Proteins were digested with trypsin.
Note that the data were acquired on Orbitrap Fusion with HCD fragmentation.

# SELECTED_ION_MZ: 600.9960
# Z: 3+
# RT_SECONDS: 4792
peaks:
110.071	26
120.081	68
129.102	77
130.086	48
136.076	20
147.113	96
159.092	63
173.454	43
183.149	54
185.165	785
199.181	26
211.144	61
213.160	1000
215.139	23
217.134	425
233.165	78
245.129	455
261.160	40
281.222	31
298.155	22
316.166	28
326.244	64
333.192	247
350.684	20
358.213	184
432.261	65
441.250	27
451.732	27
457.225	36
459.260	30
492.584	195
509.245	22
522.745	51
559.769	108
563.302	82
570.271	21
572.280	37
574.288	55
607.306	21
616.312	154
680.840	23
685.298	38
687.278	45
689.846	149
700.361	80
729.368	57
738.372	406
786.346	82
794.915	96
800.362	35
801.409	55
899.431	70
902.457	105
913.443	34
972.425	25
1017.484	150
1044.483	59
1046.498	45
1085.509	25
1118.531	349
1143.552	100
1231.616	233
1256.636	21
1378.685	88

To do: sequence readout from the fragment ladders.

At charge 3+, a precursor m/z of 600.9960 gives a neutral mass of 1799.966 Da.

y series (read from the C-terminus; start 19.018, water plus a proton):
y1 147.113: +128.095 = K
y2 333.192: +186.079 = W
y3 432.261: +99.069 = V
y4 563.302: +131.041 = M
y5 700.361: +137.059 = H
y6 801.409: +101.048 = T
y7 902.457: +101.048 = T
y8 1017.484: +115.027 = D
y9 1118.531: +101.047 = T
y10 1231.616: +113.085 = L/I
y11 1378.685: +147.069 = F
The last y ion falls 422.29 short of MH+, which corresponds to unidentified residues

With a proton (1.007) as the starting point, the b ladder from the N-terminus reads:
b2 213.160: +212.153 = a gap, perhaps L/I + V
b3 326.244: +113.084 = L/I

b 326.244 plus y 1378.685 differs from the neutral mass plus two protons by 97.05 = P

From these steps alone: (212.153 Da)LPFLTDTTHMVWK. Read L as L or I.

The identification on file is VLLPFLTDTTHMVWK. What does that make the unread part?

VL weighs 212.152, for the gap of 212.153.
Total: 1799.964 Da calculated, 1799.966 Da from the precursor.

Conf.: confident
Peak assignments: 110.071 Imm-H, 120.081 Imm-F, 129.102 y(1)-H2O, 130.086 y(1)-NH3, 147.113 y(1), 159.092 Imm-W, 183.149 int LP-CO, 185.165 a(2), 211.144 int LP, 213.160 b(2), 215.139 int LT, 217.134 int PF-CO, 233.165 int FL-CO, 245.129 int PF, 261.160 int FL, 316.166 y(2)-NH3, 326.244 b(3), 333.192 y(2), 350.684 y(5)²⁺, 358.213 int LPF, 432.261 y(3), 451.732 y(7)²⁺, 459.260 int PFLT, 492.584 y(12)³⁺, 509.245 y(8)²⁺, 559.769 y(9)²⁺, 563.302 y(4), 574.288 int PFLTD, 607.306 y(10)-H2O²⁺, 616.312 y(10)²⁺, 680.840 y(11)-H2O²⁺, 689.846 y(11)²⁺, 700.361 y(5), 729.368 y(12)-H2O²⁺, 738.372 y(12)²⁺, 794.915 y(13)²⁺, 801.409 y(6), 902.457 y(7), 1017.484 y(8), 1118.531 y(9), 1231.616 y(10), 1378.685 y(11)